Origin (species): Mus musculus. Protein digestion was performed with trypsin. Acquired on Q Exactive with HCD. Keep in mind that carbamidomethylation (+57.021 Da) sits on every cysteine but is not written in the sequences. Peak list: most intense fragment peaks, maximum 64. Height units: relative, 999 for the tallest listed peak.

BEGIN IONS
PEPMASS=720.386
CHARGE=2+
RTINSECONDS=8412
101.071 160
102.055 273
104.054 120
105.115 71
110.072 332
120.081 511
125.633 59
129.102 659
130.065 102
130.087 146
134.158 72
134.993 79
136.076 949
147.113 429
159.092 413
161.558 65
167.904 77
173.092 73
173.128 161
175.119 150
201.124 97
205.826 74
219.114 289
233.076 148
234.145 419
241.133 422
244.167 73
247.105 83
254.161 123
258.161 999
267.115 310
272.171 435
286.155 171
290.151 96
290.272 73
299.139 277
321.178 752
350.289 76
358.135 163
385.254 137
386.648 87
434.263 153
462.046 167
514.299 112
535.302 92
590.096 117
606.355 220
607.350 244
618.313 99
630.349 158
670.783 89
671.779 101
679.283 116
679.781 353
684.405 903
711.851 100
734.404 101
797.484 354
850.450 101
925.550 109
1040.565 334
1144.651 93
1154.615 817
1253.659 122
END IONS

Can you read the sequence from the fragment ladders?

The precursor ion at m/z 720.386 carries charge 2+, so its neutral mass is 1438.757 Da.

The y-ion series, read from the C-terminus, with a start of 19.018 (water plus a proton):
y1 175.119: +156.101 = R
y2 272.171: +97.052 = P
y3 385.254: +113.083 = L/I
y4 514.299: +129.045 = E
y6 684.405: +170.106 = a gap that fits A + V, or G + L/I (order open)
y7 797.484: +113.079 = L/I
y8 925.550: +128.066 = Q
y9 1040.565: +115.015 = D
y10 1154.615: +114.050 = N
Subtract the last y ion from the whole peptide (MH+): 285.15 = a gap that fits E + R, or V + W (order open)

Together the steps give {285.15}NDQL{170.106}ELPR, with each open stretch written as its mass. Read L as L or I.

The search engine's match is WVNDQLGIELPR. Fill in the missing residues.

285.15 Da is WV, whose residues add up to 285.148.
170.106 Da is GI, whose residues add up to 170.106.
Whole peptide: calculated 1438.757 Da, measured 1438.757.

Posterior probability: 99%
Labelled peaks: 101.071: imm Q, 102.055: imm E, 159.092: imm W, 175.119: y1, 254.161: y2-H2O, 258.161: a2, 272.171: y2, 286.155: b2, 358.135: int. NDQ, 385.254: y3, 514.299: y4, 684.405: y6, 797.484: y7, 925.550: y8, 1040.565: y9, 1154.615: y10